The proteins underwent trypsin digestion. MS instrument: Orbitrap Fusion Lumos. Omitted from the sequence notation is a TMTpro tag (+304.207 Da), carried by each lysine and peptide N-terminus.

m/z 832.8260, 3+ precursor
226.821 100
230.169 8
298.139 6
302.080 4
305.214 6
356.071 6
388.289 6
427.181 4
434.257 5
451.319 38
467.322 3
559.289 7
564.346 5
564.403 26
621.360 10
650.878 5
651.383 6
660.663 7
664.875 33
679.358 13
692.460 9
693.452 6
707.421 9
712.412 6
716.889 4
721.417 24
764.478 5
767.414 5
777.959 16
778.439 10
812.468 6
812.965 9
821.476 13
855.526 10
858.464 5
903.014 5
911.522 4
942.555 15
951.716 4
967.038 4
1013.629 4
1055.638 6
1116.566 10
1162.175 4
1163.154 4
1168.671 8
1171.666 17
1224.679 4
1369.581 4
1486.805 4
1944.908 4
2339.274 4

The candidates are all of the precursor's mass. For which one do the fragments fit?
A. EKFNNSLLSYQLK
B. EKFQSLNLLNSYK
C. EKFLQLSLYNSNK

Answer: A

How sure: 99%
Ions assigned:
whole tag	305.214
b1	434.257
y1	451.319
y2	564.403
b5++	621.360
b6++	664.875
y3	692.460
b7-H2O++	712.412
b7++	721.417
b8++	777.959
b9-H2O++	812.468
b9-NH3++	812.965
b9++	821.476
y4	855.526
b10++	903.014
y5	942.555
b11++	967.038
b3	1013.629
y6	1055.638
b5-NH3	1224.679